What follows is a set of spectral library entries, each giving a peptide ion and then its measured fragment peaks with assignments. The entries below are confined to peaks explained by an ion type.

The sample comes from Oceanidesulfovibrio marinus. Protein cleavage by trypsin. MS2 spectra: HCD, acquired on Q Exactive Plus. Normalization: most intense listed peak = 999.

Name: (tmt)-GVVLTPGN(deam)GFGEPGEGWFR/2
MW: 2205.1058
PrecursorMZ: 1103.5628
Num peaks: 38
175.12 166 y1
230.17 215 cleaved tag
259.20 28 a1
284.12 20 int GEP
287.19 205 b1
305.16 45 y2-NH3
322.19 32 y2
341.14 20 int GEPG
358.26 269 a2
386.26 688 b2
457.33 119 a3
485.33 789 b3
508.27 19 y3
527.22 19 int PGEGW
565.29 296 y4
570.42 76 a4
598.41 835 b4
671.46 100 a5
681.45 70 b5-H2O
699.46 999 b5
754.33 36 y14++
831.38 64 y7-NH3
848.40 500 y7
853.54 22 b7
968.56 457 b8
1034.47 41 y9
1094.55 106 p-H2O++
1172.65 29 b10
1238.56 559 y11
1353.58 30 y12
1358.71 168 b12
1410.60 29 y13
1490.64 19 y14-NH3
1507.66 460 y14
1608.70 137 y15
1641.83 36 b15
1721.79 105 y16
1820.86 62 y17
Confidence in the match: near certain, 99%